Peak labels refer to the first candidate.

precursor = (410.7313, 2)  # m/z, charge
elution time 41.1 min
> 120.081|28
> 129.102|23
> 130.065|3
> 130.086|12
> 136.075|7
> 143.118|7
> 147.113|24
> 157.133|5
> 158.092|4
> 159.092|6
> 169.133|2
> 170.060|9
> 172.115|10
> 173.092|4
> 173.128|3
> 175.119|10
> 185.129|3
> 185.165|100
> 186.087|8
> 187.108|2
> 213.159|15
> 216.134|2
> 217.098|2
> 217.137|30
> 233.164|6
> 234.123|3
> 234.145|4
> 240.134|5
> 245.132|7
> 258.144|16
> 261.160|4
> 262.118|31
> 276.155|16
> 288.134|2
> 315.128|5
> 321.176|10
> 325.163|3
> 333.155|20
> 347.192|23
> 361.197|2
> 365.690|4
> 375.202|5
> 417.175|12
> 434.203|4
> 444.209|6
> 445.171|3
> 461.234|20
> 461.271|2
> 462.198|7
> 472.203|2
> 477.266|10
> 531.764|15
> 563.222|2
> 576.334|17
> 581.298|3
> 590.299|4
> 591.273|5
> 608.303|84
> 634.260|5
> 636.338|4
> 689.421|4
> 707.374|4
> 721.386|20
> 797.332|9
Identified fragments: a2 at 217.14 | y1 at 147.11 | y1-H2O at 129.10 | y6 at 576.33 | y1-NH3 at 130.09 | y5 at 477.27 | y3 at 321.18 | b2 at 245.13 | y2 at 234.15 | y7 at 689.42 | y2-H2O at 216.13
Suggested sequence: MLVGVSSK - 0.99
PTMs: none | Chemical formula: C35H65N9O11S | Monoisotopic mass: 819.4524 Da | Backbone bonds with an ion: 6 of 7 | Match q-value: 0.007 | Residues the ladder does not order: G4-V5

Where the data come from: Organism: Marchantia polymorpha. The digestion used trypsin. The mass spectrometer used was Orbitrap Exploris 480, with HCD as the fragmentation method.